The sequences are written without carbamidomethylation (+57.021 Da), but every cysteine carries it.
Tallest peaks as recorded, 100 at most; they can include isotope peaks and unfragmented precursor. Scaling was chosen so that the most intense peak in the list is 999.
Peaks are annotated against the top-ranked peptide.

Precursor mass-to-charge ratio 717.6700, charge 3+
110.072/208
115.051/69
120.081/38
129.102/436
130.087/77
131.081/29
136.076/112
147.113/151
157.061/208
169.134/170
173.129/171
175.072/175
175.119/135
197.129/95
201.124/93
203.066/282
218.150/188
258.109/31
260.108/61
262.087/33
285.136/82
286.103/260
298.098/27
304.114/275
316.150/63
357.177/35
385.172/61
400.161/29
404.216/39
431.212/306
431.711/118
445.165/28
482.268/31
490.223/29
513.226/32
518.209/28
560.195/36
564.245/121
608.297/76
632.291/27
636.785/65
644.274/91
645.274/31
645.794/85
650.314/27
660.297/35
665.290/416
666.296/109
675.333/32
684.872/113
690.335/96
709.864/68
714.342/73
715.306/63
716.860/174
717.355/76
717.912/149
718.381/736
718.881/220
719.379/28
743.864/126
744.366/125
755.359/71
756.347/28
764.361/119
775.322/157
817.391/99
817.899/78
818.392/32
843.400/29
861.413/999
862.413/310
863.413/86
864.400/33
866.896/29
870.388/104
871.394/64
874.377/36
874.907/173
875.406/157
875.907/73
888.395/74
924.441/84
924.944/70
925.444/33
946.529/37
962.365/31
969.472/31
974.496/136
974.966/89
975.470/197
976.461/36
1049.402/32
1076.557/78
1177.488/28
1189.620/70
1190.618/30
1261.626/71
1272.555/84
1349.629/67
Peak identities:
147.113 y1+ +K
218.150 y2+ +A
404.216 y4+ +GE
564.245 y5+ +C
764.361 y7+ +VT
861.413 y8+ +P
431.212 y8++
974.496 y9+ +L
1189.620 y11+ +SK
675.333 y12++ +C
817.391 y14++ +FH
874.907 y15++ +D
924.441 y16++ +V
974.966 y17++ +T
650.314 y17+++
203.066 b2+ +SD
304.114 b3+ +T
518.209 b5+ +VD
962.365 b8+ +FHC
1049.402 b9+ +S
1177.488 b10+ +K
645.794 b11++ +L
129.102 y1-H2O+
130.087 y1-NH3+
201.124 y2-NH3+
843.400 y8-H2O+
286.103 b3-H2O+
385.172 b4-H2O+
1272.555 b11-H2O+
636.785 b11-H2O++
175.072 a2+
169.134 int PV-CO
197.129 int PV
258.109 int GEA
262.087 int TC
285.136 int FH
298.098 int HC
316.150 int DTV
400.161 int DFH
445.165 int FHC
513.226 int HCSK
560.195 int DFHC
644.274 int PVTCGE
110.072 H immonium
120.081 F immonium
431.711 y8++ iso1
645.274 int PVTCGE iso1
817.899 y14++ iso1
862.413 y8+ iso1
863.413 y8+ iso2
875.406 y15++ iso1
875.907 y15++ iso2
924.944 y16++ iso1
925.444 y16++ iso2
975.470 y17++ iso1
1190.618 y11+ iso1
Matches:
#1 SDTVDFHCSKLPVTCGEAK - 99%
Modified residues: only the fixed ones | Species: Homo sapiens | Residues whose order the peaks leave open: S1-D2, F6-H7, V13-T14, G16-E17

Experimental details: The sample analysed here came from Homo sapiens. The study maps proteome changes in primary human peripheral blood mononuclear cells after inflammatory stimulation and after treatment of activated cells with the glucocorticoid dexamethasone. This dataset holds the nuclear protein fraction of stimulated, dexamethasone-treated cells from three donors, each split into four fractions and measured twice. Experimental condition: material: peripheral blood mononuclear cells; treatment: inflammatory stimulation plus dexamethasone; extract: nuclear proteins; method: Q Exactive LC-MS/MS. Cleavage enzyme: trypsin. Ions fragmented via HCD.